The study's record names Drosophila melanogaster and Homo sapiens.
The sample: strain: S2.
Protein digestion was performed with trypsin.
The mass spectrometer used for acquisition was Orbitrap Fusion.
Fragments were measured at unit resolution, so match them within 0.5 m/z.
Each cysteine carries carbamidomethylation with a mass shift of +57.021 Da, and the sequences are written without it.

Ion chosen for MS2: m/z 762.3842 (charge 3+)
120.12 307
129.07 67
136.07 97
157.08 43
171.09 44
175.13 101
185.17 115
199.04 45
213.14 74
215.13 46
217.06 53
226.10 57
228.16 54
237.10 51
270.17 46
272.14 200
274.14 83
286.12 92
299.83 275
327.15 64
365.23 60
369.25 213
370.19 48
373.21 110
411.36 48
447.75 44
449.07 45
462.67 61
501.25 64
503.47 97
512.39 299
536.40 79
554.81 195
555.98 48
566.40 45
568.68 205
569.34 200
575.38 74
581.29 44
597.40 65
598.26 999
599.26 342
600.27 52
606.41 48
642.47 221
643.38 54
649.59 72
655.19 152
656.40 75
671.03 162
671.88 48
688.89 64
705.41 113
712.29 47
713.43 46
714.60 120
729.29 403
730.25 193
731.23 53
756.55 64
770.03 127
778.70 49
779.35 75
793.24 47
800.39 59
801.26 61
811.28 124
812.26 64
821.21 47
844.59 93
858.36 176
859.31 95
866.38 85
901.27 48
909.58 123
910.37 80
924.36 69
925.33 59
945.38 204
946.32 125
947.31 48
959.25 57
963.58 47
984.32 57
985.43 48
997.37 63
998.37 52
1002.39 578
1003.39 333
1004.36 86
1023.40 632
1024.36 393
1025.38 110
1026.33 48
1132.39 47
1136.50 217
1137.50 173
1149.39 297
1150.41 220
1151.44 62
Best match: VLRPPGGGSSDIFGSEMPQTPR
Estimated confidence: 0.99
Modifications: none
Chemical formula: C98H157N29O32S
Theoretical neutral mass: 2284.1270 Da
Error: +1.6 ppm
Cleavages seen: 13 of 21
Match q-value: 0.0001
Measured neutral mass: 2284.131 Da
Fragment annotation:
120.12 → immonium F
157.08 → y1-H2O
175.13 → y1
185.17 → b3^2 or a2
213.14 → b2
272.14 → y2
299.83 → y5^2
369.25 → b3
370.19 → b3+i
373.21 → y3
501.25 → y4
512.39 → b11^2
568.68 → b12^2
598.26 → y5
599.26 → y5+i
642.47 → b13^2
671.03 → b14^2
705.41 → b15-H2O^2
712.29 → y6-NH3
714.60 → b15^2
729.29 → y6
730.25 → y6+i
770.03 → b16-H2O^2
844.59 → b17^2
858.36 → y7
859.31 → y7+i
945.38 → y8
946.32 → y8+i
1002.39 → y9
1003.39 → y9+i
1023.40 → b11
1024.36 → b11+i
1136.50 → b12
1137.50 → b12+i
1149.39 → y10
1150.41 → y10+i